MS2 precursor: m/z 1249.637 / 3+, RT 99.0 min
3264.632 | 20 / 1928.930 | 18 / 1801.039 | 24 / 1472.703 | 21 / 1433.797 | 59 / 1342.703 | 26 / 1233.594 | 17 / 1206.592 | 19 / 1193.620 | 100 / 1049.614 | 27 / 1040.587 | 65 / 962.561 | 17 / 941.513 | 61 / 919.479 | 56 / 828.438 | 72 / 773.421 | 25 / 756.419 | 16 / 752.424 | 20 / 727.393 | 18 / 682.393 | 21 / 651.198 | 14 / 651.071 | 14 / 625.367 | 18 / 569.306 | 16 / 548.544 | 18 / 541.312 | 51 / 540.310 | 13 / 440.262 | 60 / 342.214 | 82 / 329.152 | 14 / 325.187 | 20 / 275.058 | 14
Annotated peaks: y4+ 440.262, y5+ 541.312, y6+ 727.393, y7+ 828.438, y8+ 941.513, y9+ 1040.587, y21++ 1193.620, b9+ 919.479, b8-H2O+ 773.421, b14-H2O+ 1342.703
Proposed sequence: ATGVFTTLQPGSSIPPYNTEVTETTIVITWTPAPR via the M+1 peak [low]
Precursor neutral mass: 3745.889 Da (M+1 peak)

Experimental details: Species: Homo sapiens. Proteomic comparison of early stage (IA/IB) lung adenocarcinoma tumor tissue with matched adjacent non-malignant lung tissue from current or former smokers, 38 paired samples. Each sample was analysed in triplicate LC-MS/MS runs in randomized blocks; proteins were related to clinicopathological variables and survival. Sample conditions: material: lung tissue; clinical group: adjacent non-malignant lung tissue; method: nanoLC-MS/MS, Q Exactive Plus, data-dependent, label-free. The protein sample was treated with trypsin for digestion. The spectra were recorded with HCD fragmentation.